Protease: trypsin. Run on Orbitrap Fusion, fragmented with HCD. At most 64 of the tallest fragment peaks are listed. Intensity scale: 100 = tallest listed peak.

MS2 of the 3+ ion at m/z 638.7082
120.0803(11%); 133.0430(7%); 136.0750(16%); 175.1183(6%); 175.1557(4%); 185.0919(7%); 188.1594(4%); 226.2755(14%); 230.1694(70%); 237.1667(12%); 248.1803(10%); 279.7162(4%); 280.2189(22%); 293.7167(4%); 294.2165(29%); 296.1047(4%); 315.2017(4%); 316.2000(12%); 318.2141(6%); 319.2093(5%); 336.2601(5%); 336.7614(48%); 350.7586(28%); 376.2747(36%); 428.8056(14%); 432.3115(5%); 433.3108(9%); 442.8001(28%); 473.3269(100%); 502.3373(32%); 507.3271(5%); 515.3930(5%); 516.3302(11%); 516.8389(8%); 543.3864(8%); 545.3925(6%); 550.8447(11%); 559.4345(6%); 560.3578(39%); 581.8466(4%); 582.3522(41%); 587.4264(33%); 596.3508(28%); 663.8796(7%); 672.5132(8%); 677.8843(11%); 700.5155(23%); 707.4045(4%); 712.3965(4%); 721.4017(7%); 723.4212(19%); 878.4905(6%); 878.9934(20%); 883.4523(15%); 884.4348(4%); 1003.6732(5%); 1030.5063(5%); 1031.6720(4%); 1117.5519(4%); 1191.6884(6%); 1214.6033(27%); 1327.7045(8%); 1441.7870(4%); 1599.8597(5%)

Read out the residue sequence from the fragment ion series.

With m/z 638.7082 and charge 3+, the precursor has a neutral mass of 1913.103 Da.

The y-ion series, read from the C-terminus, with a start of 19.018 (water plus a proton):
y1 376.2747: +357.2569 = K(+229.16)
y2 473.3269: +97.0522 = P
y3 560.3578: +87.0309 = S
y4 723.4212: +163.0634 = Y
y5 883.4523: +160.0311 = C(+57.02)
y7 1117.5519: +234.0996 = tentatively A + Y, or F + S, or H + P, order unknown
y8 1214.6033: +97.0514 = P
What is left from the last y ion to MH+: 699.51 = tentatively K(+229.16) + L/I, after taking off the terminal +229.16, order unknown

b series, read from the N-terminus, beginning at a proton (1.007):
b1 587.4264: +586.4191 = K(+229.16) with the terminal +229.16
b2 700.5155: +113.0891 = L/I
b? 1031.6720: +331.1565 = a gap of unknown composition
b? 1191.6884: +160.0164 = C(+57.02)
b? 1441.7870: +250.0986 = tentatively S + Y, order unknown
What is left from the last b ion to MH+ less water: 454.31 = tentatively K(+229.16) + P, order unknown

Combined: [+229.1629]-K[+229.1629]LP{234.0996}C[+57.0215]YSPK[+229.1629]. These steps give only the mass of each gap. L = Leu or Ile.

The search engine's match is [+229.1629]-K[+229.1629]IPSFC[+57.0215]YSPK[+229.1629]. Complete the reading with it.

- SF: calculated 234.100, observed 234.0996
Its calculated mass is 1913.105 Da, and the precursor gives 1913.103.

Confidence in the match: 0.99
Peak annotations:
376.2747 y1
473.3269 y2
237.1667 y2++
560.3578 y3
723.4212 y4
883.4523 y5
1117.5519 y7
1214.6033 y8
587.4264 b1
294.2165 b1++
700.5155 b2
350.7586 b2++
442.8001 b4++
1031.6720 b5
516.3302 b5++
1191.6884 b6
596.3508 b6++
677.8843 b7++
1441.7870 b8
721.4017 b8++
507.3271 b5-H2O++
712.3965 b8-H2O++
559.4345 a1
672.5132 a2
1003.6732 a5
185.0919 int PS
120.0803 F immonium
133.0430 C(cam) immonium
136.0750 Y immonium
230.1694 intact tag